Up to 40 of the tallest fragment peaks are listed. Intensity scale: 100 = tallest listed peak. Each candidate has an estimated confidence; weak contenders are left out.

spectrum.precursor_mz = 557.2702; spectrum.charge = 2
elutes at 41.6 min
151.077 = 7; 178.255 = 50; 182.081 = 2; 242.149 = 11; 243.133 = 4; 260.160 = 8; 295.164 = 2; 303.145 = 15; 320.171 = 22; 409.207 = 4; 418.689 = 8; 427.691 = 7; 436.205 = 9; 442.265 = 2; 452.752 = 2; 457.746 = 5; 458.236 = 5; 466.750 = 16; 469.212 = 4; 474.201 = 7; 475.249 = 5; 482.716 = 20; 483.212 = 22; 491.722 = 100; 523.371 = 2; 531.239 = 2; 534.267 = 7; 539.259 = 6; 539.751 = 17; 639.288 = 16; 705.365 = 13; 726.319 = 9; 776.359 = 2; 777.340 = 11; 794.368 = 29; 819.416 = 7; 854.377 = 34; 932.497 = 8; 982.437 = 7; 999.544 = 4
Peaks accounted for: {"y(2)": 260.160, "y(4)": 475.249, "y(7)": 794.368, "b(2)": 320.171, "b(5)": 639.288, "b(6)": 726.319, "b(7)": 854.377, "b(7)^2": 427.691, "b(8)": 982.437, "b(8)^2": 491.722, "y(2)-H2O": 242.149, "y(2)-NH3": 243.133, "y(7)-H2O": 776.359, "y(7)-NH3": 777.340, "b(2)-NH3": 303.145, "b(7)-H2O^2": 418.689, "b(8)-H2O^2": 482.716, "b(8)-NH3^2": 483.212}
Interpretation: YRFGDSQQL
ID confidence: 99%
Alternative assignments: -
Modified residues: none
Molecular formula: C49H72N14O16
Precursor mass error: +0.7 ppm
Explained intensity: 65%
Organism: Homo sapiens

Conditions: Derived from Homo sapiens. Recorded for this sample: material: brain tumor tissue; clinical group: medulloblastoma; extract: HLA class I immunoprecipitation (W6/32). Protease digestion: not performed. The instrument was Orbitrap Fusion Lumos, and the fragmentation method was CID.